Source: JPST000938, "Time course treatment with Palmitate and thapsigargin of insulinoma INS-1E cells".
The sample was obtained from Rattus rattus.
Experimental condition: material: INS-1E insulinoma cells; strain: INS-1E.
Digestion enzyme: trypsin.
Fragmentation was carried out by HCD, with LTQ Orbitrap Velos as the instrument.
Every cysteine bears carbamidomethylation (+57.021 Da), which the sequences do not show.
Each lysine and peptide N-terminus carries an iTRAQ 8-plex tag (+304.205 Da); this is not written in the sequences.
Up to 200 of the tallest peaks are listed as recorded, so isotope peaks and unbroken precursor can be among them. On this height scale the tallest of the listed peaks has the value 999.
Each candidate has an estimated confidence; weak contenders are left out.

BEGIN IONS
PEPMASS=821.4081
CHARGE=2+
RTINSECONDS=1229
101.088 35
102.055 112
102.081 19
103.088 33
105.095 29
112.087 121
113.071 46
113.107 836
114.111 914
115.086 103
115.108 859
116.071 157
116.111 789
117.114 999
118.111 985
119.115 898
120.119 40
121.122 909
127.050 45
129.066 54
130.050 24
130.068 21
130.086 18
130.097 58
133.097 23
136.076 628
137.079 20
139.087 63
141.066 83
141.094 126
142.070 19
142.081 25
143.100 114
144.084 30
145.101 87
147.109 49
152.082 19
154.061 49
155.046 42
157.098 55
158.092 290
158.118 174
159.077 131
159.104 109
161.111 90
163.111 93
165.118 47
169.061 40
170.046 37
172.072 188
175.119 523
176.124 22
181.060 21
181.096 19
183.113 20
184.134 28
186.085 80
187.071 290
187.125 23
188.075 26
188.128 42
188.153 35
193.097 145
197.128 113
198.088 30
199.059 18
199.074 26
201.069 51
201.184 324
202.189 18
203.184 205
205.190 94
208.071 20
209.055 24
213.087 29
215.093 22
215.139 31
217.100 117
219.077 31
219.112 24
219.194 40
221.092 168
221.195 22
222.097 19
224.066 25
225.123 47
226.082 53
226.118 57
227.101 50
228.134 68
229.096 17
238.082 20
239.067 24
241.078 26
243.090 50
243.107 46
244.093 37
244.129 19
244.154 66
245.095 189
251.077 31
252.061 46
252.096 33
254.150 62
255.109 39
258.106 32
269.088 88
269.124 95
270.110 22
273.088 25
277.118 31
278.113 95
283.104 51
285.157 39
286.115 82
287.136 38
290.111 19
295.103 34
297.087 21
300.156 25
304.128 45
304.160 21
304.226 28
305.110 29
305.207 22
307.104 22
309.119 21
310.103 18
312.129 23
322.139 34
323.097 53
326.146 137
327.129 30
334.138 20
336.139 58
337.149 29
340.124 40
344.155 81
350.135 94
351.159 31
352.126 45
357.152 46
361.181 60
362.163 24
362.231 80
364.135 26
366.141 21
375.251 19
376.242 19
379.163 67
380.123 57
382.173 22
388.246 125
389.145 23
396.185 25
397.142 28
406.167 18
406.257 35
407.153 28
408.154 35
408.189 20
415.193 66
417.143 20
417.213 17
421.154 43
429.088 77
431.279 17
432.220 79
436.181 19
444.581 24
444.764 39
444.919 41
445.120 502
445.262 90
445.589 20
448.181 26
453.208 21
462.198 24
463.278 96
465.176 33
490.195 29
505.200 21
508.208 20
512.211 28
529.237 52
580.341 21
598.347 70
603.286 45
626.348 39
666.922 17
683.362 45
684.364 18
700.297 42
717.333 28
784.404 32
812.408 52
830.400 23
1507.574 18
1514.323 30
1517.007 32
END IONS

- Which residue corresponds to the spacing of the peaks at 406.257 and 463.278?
  The step is 57.021; glycine (G) has residue mass 57.021 and matches it.

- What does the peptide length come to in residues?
  Residues: 13.

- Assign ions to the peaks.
  175.119 [y1 +R] | 304.160 [y2 +E] | 361.181 [y3 +G] | 432.220 [y4 +A] | 603.286 [y6 +GN] | 717.333 [y7 +N] | 830.400 [y8 +I] | 406.257 [b1 +T] | 463.278 [b2 +G] | 626.348 [b3 +Y] | 683.362 [b4 +G] | 812.408 [b5 +E] | 158.092 [y1-NH3] | 287.136 [y2-NH3] | 344.155 [y3-NH3] | 415.193 [y4-NH3] | 529.237 [y5-NH3] | 700.297 [y7-NH3] | 445.262 [b2-H2O] | 598.347 [a3] | 784.404 [a5] | 243.107 [int. GNA] | 258.106 [int. AGE] | 278.113 [int. GYG] | 285.157 [int. ING] | 286.115 [int. NGN] | 300.156 [int. GEI] | 350.135 [int. YGE] | 357.152 [int. NGNA] | 407.153 [int. GYGE] | 102.055 [Imm-E] | 112.087 [Imm-R-NH3] | 136.076 [Imm-Y] | 305.207 [tag ion] | 113.107 [reporter] | 114.111 [reporter] | 115.108 [reporter] | 116.111 [reporter] | 117.114 [reporter] | 118.111 [reporter] | 119.115 [reporter] | 120.119 [reporter] | 121.122 [reporter] | 137.079 [Imm-Y iso1] | 176.124 [y1 iso1] | 684.364 [b4 iso1]

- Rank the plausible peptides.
  TGYGEINGNAGER, probability 0.99

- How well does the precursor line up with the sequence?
  From the calculated m/z, 821.4103, an error of -2.7 ppm follows.

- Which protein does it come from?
  Nuclear FMR1 interacting protein 2 (Nufip2, D3ZC82, Rattus norvegicus), residues 92 to 104.

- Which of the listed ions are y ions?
  y1, y2, y3, y4, y6, y7 and y8.

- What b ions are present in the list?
  b1, b2, b3, b4 and b5.